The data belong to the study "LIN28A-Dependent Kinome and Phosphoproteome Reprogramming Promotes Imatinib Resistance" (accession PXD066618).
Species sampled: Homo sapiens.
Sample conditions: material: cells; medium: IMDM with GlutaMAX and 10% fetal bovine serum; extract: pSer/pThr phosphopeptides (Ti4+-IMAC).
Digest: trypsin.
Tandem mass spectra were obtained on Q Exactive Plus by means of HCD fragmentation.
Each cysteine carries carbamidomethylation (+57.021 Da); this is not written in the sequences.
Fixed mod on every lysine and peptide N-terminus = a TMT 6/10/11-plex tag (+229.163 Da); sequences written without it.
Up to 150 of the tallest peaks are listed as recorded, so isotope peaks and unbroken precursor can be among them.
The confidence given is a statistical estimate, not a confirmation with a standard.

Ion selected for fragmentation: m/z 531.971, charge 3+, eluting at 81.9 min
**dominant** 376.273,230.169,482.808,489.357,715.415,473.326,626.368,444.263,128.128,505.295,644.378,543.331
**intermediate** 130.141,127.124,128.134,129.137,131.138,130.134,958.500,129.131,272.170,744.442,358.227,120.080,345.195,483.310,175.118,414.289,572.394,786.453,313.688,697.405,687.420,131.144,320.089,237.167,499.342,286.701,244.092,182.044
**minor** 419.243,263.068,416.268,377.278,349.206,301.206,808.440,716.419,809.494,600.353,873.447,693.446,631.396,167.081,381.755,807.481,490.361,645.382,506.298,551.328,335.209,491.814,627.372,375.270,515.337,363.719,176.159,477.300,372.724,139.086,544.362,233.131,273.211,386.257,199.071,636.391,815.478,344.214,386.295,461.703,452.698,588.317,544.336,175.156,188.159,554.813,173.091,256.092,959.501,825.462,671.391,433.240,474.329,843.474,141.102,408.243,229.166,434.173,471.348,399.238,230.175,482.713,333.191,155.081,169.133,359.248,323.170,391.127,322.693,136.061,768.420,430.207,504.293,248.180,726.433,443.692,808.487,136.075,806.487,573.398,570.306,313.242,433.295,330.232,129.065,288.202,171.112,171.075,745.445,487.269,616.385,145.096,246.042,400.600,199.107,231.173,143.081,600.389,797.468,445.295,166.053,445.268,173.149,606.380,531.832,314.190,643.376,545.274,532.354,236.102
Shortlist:
  DVVTAAGDM(ox)LK (confident)
Modified residues: oxidation on M9; Formula: C63[13C]8H122N14[15N]2O22S; Calculated monoisotopic mass: 1592.8849 Da; Cleavages seen: 10 of 10; From protein: Prosaposin (PSAP, P07602); Species: Homo sapiens
Annotated peaks: 127.124 = reporter ion | 128.128 = reporter ion | 128.134 = reporter ion | 129.065 = int(AG) | 129.131 = reporter ion | 129.137 = reporter ion | 130.134 = reporter ion | 130.141 = reporter ion | 131.138 = reporter ion | 131.144 = reporter ion | 143.081 = int(AA) | 145.096 = int(TA-CO) | 155.081 = int(TA-H2O) | 173.091 = int(TA) | 230.169 = intact tag | 231.173 = intact tag+i | 244.092 = int(AGD) | 263.068 = int(DM(ox)) | 320.089 = int(GDM(ox)) | 345.195 = b1 | 359.248 = y1-NH3 | 376.273 = y1 | 377.278 = y1+i | 391.127 = int(AGDM(ox)) | 416.268 = a2 | 444.263 = b2 | 445.268 = b2+i | 471.348 = y2-H2O | 489.357 = y2 | 490.361 = y2+i | 515.337 = a3 | 543.331 = b3 | 544.336 = b3+i | 572.394 = y3-CH4SO | 573.398 = y3-CH4SO+i | 616.385 = a4 | 626.368 = b4-H2O | 627.372 = b4-H2O+i | 636.391 = y3 | 644.378 = b4 | 645.382 = b4+i | 687.420 = a5 | 697.405 = b5-H2O | 715.415 = b5 | 716.419 = b5+i | 744.442 = y5-CH4SO | 745.445 = y5-CH4SO+i | 786.453 = b6 | 808.440 = y5 | 815.478 = a7 | 825.462 = b7-H2O | 843.474 = b7 | 958.500 = b8 | 959.501 = b8+i